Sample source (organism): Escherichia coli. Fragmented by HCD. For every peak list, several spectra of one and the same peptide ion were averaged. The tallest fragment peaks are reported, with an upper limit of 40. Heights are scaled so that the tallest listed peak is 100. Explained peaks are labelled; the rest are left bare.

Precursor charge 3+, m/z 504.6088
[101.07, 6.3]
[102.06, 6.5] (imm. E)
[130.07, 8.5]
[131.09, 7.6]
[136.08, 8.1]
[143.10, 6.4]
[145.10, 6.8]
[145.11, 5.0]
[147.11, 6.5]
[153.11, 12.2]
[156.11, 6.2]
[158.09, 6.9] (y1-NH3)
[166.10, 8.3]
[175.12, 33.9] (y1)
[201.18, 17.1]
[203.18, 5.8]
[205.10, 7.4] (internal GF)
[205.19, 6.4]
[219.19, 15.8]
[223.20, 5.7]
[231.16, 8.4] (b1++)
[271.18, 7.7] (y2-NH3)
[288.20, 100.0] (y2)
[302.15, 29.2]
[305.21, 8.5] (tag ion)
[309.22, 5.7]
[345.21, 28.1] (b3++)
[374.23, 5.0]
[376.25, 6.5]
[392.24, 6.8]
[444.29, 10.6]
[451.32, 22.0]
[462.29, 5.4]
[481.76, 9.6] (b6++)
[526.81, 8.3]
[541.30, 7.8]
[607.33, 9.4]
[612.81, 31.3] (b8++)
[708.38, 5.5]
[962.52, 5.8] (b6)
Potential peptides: {"(itraq8)-RIDESGFDIR": 0.99}
PTMs: an iTRAQ 8-plex tag on the N-terminus
Molecular formula: C58[13C]7H106N19[15N]O21
Monoisotopic mass: 1510.8047 Da
Bonds covered: 5 of 9
Protein's organism: Escherichia coli